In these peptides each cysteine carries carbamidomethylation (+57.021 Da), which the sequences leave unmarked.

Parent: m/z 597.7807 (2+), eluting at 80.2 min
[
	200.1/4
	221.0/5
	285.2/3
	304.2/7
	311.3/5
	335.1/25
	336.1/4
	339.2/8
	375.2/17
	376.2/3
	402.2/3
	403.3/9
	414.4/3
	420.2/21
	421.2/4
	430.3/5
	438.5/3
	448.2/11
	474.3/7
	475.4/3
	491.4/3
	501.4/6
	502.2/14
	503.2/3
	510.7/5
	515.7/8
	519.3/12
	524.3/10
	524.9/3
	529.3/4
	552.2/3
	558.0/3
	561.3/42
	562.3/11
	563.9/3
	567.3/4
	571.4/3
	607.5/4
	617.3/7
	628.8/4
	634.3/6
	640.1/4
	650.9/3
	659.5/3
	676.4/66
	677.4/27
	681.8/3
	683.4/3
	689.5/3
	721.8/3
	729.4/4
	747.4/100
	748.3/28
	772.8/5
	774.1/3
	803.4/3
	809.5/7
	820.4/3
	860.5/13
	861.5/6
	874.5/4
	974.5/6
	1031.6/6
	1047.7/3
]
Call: YGNLADWARE, secure, 99%
Modified residues: none | Chemical formula: C53H75N15O17 | Error: +0.3 ppm | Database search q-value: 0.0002 | Protein match: Protein sly1 (sly1, O74534) | Position in protein: 602-611 | Order taken from the database: none
Explained peaks: [(304.2, "y2"), (335.1, "b3"), (375.2, "y3"), (376.2, "y3 M+1"), (420.2, "a4"), (430.3, "b4-H2O"), (448.2, "b4"), (502.2, "b5-NH3"), (503.2, "b5-NH3 M+1"), (519.3, "b5"), (524.3, "b9²⁺"), (561.3, "y4"), (562.3, "y4 M+1"), (617.3, "b6-NH3"), (634.3, "b6"), (676.4, "y5"), (677.4, "y5 M+1"), (729.4, "y6-H2O"), (747.4, "y6"), (748.3, "y6 M+1"), (803.4, "b7-NH3"), (820.4, "b7"), (860.5, "y7"), (861.5, "y7 M+1"), (874.5, "b8-NH3"), (974.5, "y8"), (1031.6, "y9")]

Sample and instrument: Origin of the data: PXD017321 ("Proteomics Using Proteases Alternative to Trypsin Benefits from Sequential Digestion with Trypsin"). Sample from Schizosaccharomyces pombe OY26. Recorded for this sample: strain: oy26; material: whole cell lysate; extract: in-gel digest with GluC. Protease: Glu-C. Data were collected with CID fragmentation on LTQ Orbitrap Elite. Expect fragment mass errors of up to 0.5 m/z.